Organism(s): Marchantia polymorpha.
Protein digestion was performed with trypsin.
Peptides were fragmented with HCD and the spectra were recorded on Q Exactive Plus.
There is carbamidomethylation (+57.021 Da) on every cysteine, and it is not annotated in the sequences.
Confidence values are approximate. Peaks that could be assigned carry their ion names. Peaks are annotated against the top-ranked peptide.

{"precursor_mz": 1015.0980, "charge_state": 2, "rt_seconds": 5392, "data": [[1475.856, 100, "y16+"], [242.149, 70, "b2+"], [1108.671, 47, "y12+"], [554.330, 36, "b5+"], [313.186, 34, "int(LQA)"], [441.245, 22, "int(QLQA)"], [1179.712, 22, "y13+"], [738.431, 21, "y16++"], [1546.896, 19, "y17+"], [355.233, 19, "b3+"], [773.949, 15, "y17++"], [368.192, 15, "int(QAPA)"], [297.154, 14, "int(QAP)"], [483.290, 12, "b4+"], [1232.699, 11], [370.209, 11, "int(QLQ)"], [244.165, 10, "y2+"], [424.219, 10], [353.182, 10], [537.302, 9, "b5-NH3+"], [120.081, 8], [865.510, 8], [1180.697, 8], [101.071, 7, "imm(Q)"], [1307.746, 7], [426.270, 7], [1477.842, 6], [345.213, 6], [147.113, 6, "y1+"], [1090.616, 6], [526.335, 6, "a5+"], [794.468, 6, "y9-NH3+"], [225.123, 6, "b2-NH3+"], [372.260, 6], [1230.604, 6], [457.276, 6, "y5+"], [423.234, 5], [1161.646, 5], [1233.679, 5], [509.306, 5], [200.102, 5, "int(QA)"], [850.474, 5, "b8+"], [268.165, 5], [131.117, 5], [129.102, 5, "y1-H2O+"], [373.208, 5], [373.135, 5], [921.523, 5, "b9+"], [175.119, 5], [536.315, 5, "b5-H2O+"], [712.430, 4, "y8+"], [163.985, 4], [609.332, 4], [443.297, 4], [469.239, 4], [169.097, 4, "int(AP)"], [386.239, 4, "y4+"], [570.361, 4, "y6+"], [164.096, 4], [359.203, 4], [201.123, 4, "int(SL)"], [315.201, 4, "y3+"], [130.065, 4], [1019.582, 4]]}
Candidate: IQLQAPAQAPSLVAAIAAAPK
Est. probability: 0.99
Monoisotopic mass: 2028.1732 Da; Share of listed intensity explained: 76%; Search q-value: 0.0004; Species: Marchantia polymorpha